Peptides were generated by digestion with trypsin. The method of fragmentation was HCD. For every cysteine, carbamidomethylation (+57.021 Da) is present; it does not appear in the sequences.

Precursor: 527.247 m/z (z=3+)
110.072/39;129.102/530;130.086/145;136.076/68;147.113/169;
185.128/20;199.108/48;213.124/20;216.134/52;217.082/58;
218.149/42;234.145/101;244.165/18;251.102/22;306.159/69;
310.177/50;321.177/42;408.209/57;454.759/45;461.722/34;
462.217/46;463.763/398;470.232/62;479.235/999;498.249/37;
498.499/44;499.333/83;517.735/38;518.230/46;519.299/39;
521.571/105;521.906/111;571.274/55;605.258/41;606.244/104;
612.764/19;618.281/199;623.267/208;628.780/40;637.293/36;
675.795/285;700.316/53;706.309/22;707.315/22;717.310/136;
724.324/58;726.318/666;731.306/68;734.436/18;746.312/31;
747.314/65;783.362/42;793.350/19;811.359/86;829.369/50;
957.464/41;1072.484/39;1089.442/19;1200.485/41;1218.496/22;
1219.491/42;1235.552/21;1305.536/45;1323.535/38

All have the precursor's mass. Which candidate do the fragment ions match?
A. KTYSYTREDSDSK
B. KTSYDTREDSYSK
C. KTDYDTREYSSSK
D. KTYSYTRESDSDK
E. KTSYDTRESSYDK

Choice C (KTDYDTREYSSSK). A count of matched b and y ions gives 5 for A, 6 for B, 15 for C, 4 for D and 4 for E.

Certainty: 99%
Fragment annotation:
147.113 → y1
234.145 → y2
321.177 → y3
408.209 → y4
571.274 → y5
700.316 → y6
957.464 → y8
479.235 → y8^2
1072.484 → y9
1235.552 → y10
618.281 → y10^2
675.795 → y11^2
726.318 → y12^2
623.267 → b5
717.310 → b12^2
129.102 → y1-H2O
130.086 → y1-NH3
216.134 → y2-H2O
470.232 → y8-H2O^2
213.124 → b2-NH3
605.258 → b5-H2O
606.244 → b5-NH3
706.309 → b6-H2O
521.571 → precursor-NH3^3
217.082 → int TD
251.102 → int YS
136.076 → immonium Y
521.906 → precursor-NH3^3 M+1